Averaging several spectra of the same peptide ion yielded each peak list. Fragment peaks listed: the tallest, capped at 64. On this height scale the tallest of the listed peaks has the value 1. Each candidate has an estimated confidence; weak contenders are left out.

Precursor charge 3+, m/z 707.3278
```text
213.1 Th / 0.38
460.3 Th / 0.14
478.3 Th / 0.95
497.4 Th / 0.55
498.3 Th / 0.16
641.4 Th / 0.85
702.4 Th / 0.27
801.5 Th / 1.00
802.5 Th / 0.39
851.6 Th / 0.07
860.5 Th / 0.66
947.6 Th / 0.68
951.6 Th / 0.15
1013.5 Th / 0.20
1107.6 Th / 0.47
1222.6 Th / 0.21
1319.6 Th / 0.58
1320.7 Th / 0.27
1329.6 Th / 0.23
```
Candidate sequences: {"HAAVVYC[+57.0215]PDC[+57.0215]SSYLQPPR": "probable"}
Modified residues: carbamidomethylation on C7 and carbamidomethylation on C10 | Chemical formula: C92H138N26O28S2 | Intensity explained: 89% | Residues whose order the peaks leave open: H1-V5, S12-L14, Q15-R18
Annotation:
460.3 → b5-18
478.3 → b5
497.4 → y4
498.3 → y4 isotope
641.4 → b6
801.5 → b7
802.5 → b7 isotope
860.5 → y7
947.6 → y8
1013.5 → b9
1107.6 → y9
1222.6 → y10
1319.6 → y11
1320.7 → y11 isotope
1329.6 → b12-18

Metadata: In terms of species, the sample is from Zea mays. Fragmentation used: HCD. Fragments were measured at unit resolution, so match them within 0.5 m/z.